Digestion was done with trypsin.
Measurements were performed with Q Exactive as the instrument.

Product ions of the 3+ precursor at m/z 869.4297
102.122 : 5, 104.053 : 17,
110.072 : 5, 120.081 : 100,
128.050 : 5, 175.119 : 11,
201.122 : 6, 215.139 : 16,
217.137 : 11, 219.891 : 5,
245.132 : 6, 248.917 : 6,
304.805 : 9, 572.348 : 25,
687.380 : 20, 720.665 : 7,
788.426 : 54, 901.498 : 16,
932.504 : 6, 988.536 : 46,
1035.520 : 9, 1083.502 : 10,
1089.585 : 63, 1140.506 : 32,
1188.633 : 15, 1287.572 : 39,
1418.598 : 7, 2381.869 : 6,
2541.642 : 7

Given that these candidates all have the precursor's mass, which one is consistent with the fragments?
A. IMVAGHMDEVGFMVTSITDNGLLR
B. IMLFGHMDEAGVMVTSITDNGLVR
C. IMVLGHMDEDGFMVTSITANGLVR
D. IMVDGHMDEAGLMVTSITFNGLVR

Chosen: A (IMVAGHMDEVGFMVTSITDNGLLR). Matched b and y ions: 12 for A, 2 for B, 2 for C and 2 for D.

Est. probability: 0.99
Peaks accounted for:
ion	m/z
imm(F)	120.081
y10	1089.585
y7	788.426
y9	988.536
b12	1287.572
b11	1140.506
y5	572.348
y6	687.380
imm(M)	104.053
internal-IT	215.139
y8	901.498
y11	1188.633
y1	175.119
a2	217.137
b10	1083.502
b13	1418.598
internal-VT	201.122
b2	245.132
imm(H)	110.072